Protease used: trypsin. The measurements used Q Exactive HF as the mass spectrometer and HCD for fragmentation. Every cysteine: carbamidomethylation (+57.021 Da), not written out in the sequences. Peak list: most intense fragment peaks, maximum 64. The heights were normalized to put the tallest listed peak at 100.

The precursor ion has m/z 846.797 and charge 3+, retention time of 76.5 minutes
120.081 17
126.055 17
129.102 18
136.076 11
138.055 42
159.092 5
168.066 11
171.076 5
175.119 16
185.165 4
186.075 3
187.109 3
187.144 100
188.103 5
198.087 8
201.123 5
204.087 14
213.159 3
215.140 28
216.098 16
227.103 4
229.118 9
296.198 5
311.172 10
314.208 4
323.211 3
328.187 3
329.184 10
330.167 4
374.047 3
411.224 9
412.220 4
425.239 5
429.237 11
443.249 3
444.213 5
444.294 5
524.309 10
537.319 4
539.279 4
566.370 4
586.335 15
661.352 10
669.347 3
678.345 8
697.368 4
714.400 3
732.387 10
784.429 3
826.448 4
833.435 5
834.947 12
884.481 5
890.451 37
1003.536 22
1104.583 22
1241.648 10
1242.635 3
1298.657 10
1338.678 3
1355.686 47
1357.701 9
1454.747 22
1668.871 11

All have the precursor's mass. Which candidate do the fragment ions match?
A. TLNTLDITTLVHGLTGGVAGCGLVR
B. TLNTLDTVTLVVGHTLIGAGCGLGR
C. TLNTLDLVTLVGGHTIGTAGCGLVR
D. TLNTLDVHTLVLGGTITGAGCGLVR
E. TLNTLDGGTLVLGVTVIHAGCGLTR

Choice C (TLNTLDLVTLVGGHTIGTAGCGLVR). Ion matches (b and y): 7 for A, 3 for B, 19 for C, 9 for D and 3 for E.

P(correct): 0.99
What each peak is:
y1	175.119
LV-CO internal	185.165
a2	187.144
NT-CO internal	188.103
NT-H2O internal	198.087
VT internal	201.123
LV internal	213.159
b2	215.140
NT internal	216.098
LD internal	229.118
LVT-H2O internal	296.198
b3-H2O	311.172
LVT internal	314.208
DLV internal	328.187
b3	329.184
TLD internal	330.167
b4-H2O	412.220
DLVT internal	429.237
TLDL internal	443.249
y4	444.294
y6	661.352
y14-H2O^2	669.347
y14^2	678.345
y7	732.387
y16^2	784.429
y17-NH3^2	826.448
y8	833.435
y17^2	834.947
y18^2	884.481
y9	890.451
y10	1003.536
y11	1104.583
y12	1241.648
y13	1298.657
y14-NH3	1338.678
y14	1355.686
y15	1454.747
y17	1668.871